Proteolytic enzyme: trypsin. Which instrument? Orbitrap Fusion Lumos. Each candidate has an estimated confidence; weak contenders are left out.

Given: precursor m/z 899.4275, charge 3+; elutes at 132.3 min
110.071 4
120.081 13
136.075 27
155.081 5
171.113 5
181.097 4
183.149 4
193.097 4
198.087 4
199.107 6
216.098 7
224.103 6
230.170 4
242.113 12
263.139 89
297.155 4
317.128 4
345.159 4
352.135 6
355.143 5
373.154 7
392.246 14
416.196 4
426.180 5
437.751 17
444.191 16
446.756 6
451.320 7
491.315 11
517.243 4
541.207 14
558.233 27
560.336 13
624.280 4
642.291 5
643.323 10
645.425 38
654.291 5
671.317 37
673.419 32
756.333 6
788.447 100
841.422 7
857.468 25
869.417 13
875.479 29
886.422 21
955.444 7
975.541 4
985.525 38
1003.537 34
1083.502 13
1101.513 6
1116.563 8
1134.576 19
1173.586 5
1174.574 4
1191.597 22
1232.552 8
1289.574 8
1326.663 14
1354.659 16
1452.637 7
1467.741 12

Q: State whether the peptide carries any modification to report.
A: Yes. Reportable: a TMTpro tag on the N-terminus and phosphorylation on S3.

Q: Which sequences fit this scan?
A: (+304.21)-SVS(+79.97)LDSQMGYLPTPGSMANLPF
Estimated confidence: confident, 99%

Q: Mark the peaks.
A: 120.081 -> imm F | 136.075 -> imm Y | 155.081 -> internal PG | 171.113 -> internal PT-CO | 181.097 -> internal PT-H2O | 198.087 -> internal SQ-H2O | 199.107 -> internal PT | 216.098 -> internal SQ | 224.103 -> internal PGS-H2O | 242.113 -> internal PGS | 263.139 -> y2 | 317.128 -> internal QMG | 352.135 -> internal MGY | 373.154 -> internal PGSM | 392.246 -> b1 | 444.191 -> internal PGSMA | 491.315 -> b2 | 558.233 -> internal PGSMAN | 560.336 -> b3-H3PO4 | 673.419 -> b4-H3PO4 | 788.447 -> b5-H3PO4 | 875.479 -> b6-H3PO4 | 886.422 -> b5 | 955.444 -> b6-H2O | 1003.537 -> b7-H3PO4 | 1083.502 -> b7-H2O | 1101.513 -> b7 | 1134.576 -> b8-H3PO4 | 1191.597 -> b9-H3PO4 | 1232.552 -> b8 | 1289.574 -> b9 | 1354.659 -> b10-H3PO4 | 1452.637 -> b10 | 1467.741 -> b11-H3PO4